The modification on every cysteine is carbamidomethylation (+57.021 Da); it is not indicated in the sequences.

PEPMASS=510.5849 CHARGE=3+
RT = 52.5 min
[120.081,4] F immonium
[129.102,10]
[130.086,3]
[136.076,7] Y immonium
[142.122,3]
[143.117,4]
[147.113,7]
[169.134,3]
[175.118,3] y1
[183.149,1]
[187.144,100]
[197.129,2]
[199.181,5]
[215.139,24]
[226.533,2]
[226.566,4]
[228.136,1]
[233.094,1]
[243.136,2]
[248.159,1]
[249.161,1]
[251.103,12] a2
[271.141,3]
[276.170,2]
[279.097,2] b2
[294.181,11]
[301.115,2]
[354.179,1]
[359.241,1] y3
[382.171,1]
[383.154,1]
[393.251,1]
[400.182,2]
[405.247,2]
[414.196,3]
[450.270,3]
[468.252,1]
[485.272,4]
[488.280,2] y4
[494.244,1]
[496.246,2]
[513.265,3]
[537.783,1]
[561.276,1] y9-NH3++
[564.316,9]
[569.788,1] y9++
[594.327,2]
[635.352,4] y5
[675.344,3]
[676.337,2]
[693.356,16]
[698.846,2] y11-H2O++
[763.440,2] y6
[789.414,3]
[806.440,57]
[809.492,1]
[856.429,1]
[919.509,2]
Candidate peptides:
#1 DYLNNM(+15.99)KFEALR (90%)
Mods: oxidation on M6; Formula: C67H104N18O21S; Theoretical neutral mass: 1528.7344 Da; Precursor mass error: -1.0 ppm; Cleavages seen: 7 of 11; Taxon: Fervidobacterium pennivorans; Stretches of unproven order: D1-Y2, N4-M6, A10-L11
Likely also present: TIIENGVFK (2+, m/z 510.79): y1 147.113, b2 215.139, y2 294.181, y3 393.251, y4 450.270, y5 564.316, y6 693.356, y7 806.440

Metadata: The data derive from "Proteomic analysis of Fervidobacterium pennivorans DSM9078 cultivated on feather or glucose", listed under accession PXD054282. The sample was prepared from Fervidobacterium pennivorans DSM 9078. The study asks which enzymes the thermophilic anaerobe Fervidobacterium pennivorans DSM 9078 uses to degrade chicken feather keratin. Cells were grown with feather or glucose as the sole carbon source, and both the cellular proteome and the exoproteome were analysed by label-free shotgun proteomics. Recorded for this sample: strain: DSM 9078; genome: CP003260. Digestion was done with trypsin. Recorded on Orbitrap Exploris 480.